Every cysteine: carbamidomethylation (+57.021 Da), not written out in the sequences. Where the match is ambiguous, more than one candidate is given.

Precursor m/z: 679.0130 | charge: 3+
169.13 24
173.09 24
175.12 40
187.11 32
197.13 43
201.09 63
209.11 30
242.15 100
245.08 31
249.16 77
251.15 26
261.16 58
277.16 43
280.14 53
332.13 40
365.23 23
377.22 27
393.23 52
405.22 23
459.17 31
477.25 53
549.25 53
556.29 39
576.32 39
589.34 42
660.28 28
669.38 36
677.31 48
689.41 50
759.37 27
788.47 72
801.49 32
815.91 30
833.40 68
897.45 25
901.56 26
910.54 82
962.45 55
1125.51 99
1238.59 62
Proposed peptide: AGLYIAAHLYEGVQCQNK (99%)
Chemical formula: C90H139N25O27S
Calculated mass: 2033.9993 Da
Mass error: +8.8 ppm
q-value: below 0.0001
Taxon: Bombyx mori
Annotated peaks:
m/z 242.15: b3
m/z 261.16: y2
m/z 280.14: internal-AAH
m/z 377.22: a4
m/z 393.23: internal-IAAH
m/z 405.22: b4
m/z 549.25: y4
m/z 589.34: b6
m/z 660.28: y5-NH3
m/z 677.31: y5
m/z 759.37: y13^2
m/z 815.91: y14^2
m/z 833.40: y7
m/z 897.45: y15^2
m/z 962.45: y8
m/z 1125.51: y9
m/z 1238.59: y10

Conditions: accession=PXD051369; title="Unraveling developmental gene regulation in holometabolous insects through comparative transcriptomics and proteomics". Material from Bombyx mori was analysed. Sample details: material: whole animal; time: egg, freshly laid (white); stage: egg. Digestion: trypsin. Data were collected with HCD fragmentation on Orbitrap Exploris 480.